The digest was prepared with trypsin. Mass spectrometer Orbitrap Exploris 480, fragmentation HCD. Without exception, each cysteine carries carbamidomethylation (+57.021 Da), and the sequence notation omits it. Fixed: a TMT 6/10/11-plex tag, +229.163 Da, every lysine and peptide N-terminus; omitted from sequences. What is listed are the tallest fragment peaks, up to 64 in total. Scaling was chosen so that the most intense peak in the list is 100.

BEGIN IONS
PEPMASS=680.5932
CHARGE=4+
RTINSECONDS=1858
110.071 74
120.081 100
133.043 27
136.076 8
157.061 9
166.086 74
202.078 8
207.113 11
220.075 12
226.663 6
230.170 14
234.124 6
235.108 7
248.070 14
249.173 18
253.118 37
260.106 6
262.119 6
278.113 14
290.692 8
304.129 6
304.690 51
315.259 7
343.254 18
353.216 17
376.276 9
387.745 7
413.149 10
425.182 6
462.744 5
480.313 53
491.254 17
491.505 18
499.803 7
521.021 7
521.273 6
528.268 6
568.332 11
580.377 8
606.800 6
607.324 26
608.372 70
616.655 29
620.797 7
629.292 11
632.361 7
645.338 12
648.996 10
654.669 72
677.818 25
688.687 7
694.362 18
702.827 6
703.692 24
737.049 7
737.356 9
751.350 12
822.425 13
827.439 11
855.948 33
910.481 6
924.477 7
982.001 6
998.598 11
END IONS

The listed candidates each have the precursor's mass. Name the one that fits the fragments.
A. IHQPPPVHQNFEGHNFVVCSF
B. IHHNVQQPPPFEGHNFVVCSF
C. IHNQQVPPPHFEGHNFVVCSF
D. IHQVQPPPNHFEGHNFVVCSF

The answer is A. The b and y ions that match come to 18 for A, 11 for B, 11 for C and 13 for D.

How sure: 99%
Fragment matches: 166.086 = y1; 253.118 = y2; 413.149 = y3; 343.254 = b1; 480.313 = b2; 608.372 = b3; 304.690 = b3²⁺; 353.216 = b4²⁺; 998.598 = b7; 499.803 = b7²⁺; 568.332 = b8²⁺; 632.361 = b9²⁺; 827.439 = b12²⁺; 855.948 = b13²⁺; 924.477 = b14²⁺; 616.655 = b14³⁺; 654.669 = b15³⁺; 703.692 = b16³⁺; 235.108 = y2-H2O; 315.259 = a1; 580.377 = a3; 220.075 = int(CS-CO); 234.124 = int(NF-CO); 248.070 = int(CS); 260.106 = int(VC); 262.119 = int(NF); 110.071 = imm H; 120.081 = imm F; 133.043 = imm C(cam); 230.170 = tag ion